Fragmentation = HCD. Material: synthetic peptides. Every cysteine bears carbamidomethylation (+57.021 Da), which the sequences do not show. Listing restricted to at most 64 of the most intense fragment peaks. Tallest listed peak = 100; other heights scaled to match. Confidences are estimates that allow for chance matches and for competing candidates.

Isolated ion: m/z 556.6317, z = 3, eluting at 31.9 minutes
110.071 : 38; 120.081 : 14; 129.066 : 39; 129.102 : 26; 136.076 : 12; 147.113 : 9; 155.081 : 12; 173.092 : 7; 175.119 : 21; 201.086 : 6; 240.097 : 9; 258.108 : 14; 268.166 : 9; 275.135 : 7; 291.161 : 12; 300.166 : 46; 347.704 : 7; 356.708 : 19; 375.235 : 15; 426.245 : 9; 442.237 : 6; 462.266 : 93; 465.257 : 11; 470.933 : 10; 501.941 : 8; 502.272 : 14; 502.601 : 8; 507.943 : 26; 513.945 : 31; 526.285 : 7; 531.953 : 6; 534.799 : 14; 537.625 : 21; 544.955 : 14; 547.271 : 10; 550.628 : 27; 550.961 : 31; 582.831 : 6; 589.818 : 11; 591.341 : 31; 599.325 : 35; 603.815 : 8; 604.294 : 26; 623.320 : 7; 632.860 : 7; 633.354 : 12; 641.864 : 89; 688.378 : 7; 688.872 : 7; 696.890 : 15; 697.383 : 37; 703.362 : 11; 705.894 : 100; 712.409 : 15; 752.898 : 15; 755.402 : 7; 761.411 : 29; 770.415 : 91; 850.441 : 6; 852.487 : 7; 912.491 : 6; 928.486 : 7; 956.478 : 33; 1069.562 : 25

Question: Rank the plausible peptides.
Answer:
- GAEQTLRAELHSVTR, 0.99

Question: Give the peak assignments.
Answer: {"immonium H": 110.071, "b2": 129.066, "internal AE-CO": 173.092, "y1": 175.119, "internal AE": 201.086, "b3-H2O": 240.097, "b3": 258.108, "y5-H2O 2+": 291.161, "y5 2+": 300.166, "y6-H2O 2+": 347.704, "y6 2+": 356.708, "y3": 375.235, "y4": 462.266, "y12 3+": 470.933, "y13 3+": 513.945, "b10-H2O 2+": 526.285, "y9 2+": 534.799, "y14 3+": 537.625, "precursor-H2O 3+": 550.628, "precursor-NH3 3+": 550.961, "y10-NH3 2+": 582.831, "y10 2+": 591.341, "y5": 599.325, "b11 2+": 603.815, "y11-H2O 2+": 632.860, "y11-NH3 2+": 633.354, "y11 2+": 641.864, "y12-H2O 2+": 696.890, "y12-NH3 2+": 697.383, "y12 2+": 705.894, "y6": 712.409, "y13-H2O 2+": 761.411, "y13 2+": 770.415, "y8": 912.491, "a9": 928.486, "b9": 956.478, "b10": 1069.562}